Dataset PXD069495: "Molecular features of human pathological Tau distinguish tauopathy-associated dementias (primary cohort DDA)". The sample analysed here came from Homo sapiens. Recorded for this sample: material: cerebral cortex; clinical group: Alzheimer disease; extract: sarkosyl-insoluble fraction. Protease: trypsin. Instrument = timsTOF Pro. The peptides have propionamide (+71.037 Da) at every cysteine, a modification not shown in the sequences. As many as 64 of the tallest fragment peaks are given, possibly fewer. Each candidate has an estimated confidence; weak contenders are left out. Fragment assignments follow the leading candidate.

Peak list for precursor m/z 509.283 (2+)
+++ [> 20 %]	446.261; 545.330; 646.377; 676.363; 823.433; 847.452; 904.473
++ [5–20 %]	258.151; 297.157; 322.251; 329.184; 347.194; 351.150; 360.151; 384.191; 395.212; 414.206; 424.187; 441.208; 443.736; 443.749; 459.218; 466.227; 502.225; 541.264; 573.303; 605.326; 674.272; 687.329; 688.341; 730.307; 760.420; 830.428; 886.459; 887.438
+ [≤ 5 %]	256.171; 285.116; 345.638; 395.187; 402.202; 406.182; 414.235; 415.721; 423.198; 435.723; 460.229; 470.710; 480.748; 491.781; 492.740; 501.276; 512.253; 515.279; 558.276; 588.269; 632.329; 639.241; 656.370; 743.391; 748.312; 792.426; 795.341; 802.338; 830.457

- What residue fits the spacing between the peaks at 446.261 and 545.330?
  Taking the difference yields 99.069, in agreement with valine (V), residue mass 99.068.

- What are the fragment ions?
  347.194 → y3+
446.261 → y4+
545.330 → y5+
646.377 → y6+
760.420 → y7+
847.452 → y8+
904.473 → y9+
329.184 → y3-H2O+
743.391 → y7-NH3+
830.428 → y8-NH3+
415.721 → y8-NH3++
886.459 → y9-H2O+
443.736 → y9-H2O++
360.151 → internal GSNT
402.202 → internal SNTV
414.235 → internal NTVV

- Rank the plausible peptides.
  IGSNTVVEAK
Est. probability: 0.99

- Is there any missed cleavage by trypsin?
  No.

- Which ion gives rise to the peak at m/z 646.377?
  Ion: y6+. m/z: 646.377. Corresponds to the last 6 residues (TVVEAK), charge 1+.